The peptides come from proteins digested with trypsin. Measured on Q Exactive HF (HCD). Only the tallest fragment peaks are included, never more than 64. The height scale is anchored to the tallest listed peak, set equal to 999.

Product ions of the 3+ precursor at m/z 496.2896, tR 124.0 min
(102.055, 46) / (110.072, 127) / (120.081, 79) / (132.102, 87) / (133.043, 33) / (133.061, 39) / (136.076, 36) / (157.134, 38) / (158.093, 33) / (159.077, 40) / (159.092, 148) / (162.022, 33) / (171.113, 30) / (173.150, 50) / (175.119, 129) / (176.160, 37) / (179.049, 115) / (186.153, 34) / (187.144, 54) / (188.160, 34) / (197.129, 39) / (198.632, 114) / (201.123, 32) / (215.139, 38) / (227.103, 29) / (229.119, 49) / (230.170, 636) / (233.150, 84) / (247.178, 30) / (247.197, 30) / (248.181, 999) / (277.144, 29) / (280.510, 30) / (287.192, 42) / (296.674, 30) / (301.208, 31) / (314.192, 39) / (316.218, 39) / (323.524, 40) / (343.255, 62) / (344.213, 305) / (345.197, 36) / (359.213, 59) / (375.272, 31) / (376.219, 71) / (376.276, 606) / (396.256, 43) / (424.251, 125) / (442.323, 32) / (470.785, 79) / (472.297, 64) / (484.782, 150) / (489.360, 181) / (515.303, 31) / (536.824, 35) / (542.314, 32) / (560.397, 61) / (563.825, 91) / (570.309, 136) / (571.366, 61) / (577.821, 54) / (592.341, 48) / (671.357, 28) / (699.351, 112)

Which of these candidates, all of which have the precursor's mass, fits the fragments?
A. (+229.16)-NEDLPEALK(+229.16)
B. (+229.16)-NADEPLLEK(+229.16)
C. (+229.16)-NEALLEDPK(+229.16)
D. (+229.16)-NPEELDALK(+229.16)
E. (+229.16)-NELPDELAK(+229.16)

Best fit: D

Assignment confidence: 0.99
What each peak is: 102.055 -> imm(E), 230.170 -> tag ion, 316.218 -> a1+, 344.213 -> b1+, 376.276 -> y1+, 489.360 -> y2+, 542.314 -> a3+, 560.397 -> y3+, 570.309 -> b3+, 671.357 -> a4+, 699.351 -> b4+